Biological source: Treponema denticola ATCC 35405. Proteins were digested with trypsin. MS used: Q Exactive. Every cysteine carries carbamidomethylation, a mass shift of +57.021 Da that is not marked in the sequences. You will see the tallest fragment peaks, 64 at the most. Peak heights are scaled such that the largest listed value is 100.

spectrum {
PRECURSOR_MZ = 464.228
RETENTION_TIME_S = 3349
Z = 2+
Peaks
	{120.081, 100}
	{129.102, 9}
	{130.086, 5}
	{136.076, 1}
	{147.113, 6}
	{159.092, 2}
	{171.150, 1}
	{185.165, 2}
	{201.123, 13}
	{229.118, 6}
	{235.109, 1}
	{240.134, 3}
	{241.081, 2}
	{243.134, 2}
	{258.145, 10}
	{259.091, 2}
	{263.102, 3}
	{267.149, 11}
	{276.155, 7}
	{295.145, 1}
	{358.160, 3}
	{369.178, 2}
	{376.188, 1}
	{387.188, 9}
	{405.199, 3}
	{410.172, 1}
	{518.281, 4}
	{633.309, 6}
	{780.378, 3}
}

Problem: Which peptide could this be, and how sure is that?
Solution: FFDIEEK 99%

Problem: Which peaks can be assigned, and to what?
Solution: 147.113 y1; 276.155 y2; 405.199 y3; 518.281 y4; 633.309 y5; 780.378 y6; 295.145 b2; 410.172 b3; 129.102 y1-H2O; 130.086 y1-NH3; 258.145 y2-H2O; 387.188 y3-H2O; 267.149 a2; 201.123 int. DI-CO; 229.118 int. DI; 235.109 int. FD-CO; 241.081 int. EE-H2O; 243.134 int. IE; 259.091 int. EE; 263.102 int. FD; 358.160 int. DIE; 376.188 int. FDI; 120.081 immonium F

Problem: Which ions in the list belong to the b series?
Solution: b2 and b3.